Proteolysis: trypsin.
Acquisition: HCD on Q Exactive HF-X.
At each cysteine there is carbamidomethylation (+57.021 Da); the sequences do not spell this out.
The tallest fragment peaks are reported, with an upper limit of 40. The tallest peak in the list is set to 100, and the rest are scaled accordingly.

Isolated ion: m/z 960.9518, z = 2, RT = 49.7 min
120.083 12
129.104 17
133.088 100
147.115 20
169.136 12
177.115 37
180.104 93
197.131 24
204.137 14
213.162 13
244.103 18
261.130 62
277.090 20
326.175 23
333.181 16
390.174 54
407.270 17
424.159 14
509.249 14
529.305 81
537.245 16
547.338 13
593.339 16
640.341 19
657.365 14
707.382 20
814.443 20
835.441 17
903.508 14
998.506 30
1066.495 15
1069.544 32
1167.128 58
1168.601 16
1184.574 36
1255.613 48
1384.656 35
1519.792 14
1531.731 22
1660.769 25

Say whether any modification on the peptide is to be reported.
Yes, modified as follows: oxidation on M2.

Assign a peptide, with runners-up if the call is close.
LM[Oxidation]EFEADAYQNGEFIK
Probability correct: 0.99

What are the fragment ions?
120.083  imm F
129.104  y1-H2O
147.115  y1
197.131  b2-CH4SO
261.130  b2
277.090  int(M[Oxidation]E)
326.175  b3-CH4SO
390.174  b3
407.270  y3
424.159  int(M[Oxidation]EF)
509.249  a4
537.245  b4
593.339  y5
707.382  y6
835.441  y7
998.506  y8
1069.544  y9
1184.574  y10
1255.613  y11
1384.656  y12
1531.731  y13
1660.769  y14

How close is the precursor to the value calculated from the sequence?
Referenced to the computed m/z of 960.9378, the error is +14.5 ppm.

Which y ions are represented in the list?
y1, y3, y5, y6, y7, y8, y9, y10, y11, y12, y13 and y14.

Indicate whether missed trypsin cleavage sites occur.
Count: 0.

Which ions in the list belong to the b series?
b2, b3 and b4.